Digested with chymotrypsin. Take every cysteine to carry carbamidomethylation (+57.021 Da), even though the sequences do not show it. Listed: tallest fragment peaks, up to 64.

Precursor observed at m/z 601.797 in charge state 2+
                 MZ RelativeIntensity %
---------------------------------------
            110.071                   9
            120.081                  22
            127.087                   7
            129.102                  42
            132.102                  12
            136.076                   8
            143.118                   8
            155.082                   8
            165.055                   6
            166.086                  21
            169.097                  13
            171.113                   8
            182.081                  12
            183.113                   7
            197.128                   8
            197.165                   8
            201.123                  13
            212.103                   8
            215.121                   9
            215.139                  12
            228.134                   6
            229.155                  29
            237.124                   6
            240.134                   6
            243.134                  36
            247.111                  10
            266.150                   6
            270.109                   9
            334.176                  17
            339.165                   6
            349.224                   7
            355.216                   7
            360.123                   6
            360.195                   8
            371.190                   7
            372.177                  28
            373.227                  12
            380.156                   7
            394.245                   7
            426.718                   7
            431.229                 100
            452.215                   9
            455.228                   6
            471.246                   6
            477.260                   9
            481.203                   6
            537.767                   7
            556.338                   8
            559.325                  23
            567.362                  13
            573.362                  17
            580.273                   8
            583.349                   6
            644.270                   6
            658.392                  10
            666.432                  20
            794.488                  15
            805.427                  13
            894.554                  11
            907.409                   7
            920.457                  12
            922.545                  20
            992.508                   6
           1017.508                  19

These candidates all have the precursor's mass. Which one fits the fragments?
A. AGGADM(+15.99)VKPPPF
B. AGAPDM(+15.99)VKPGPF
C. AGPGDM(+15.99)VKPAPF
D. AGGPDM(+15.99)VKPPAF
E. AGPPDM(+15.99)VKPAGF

D, which is AGGPDM(+15.99)VKPPAF. Per candidate, the matched b and y ions number 4 for A, 2 for B, 9 for C, 11 for D and 3 for E.

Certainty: firm
Peak assignments:
mz,ion
166.086,y1
237.124,y2
334.176,y3
431.229,y4
559.325,y5
658.392,y6
805.427,y7
920.457,y8
1017.508,y9
537.767,y10++
644.270,b7
452.215,y8-NH3++
380.156,b5-H2O
481.203,b6-CH4SO
580.273,b7-CH4SO
212.103,internal-GGP
266.150,internal-PPA
270.109,internal-GPD
360.123,internal-PDM(+15.99)
394.245,internal-KPPA
120.081,imm F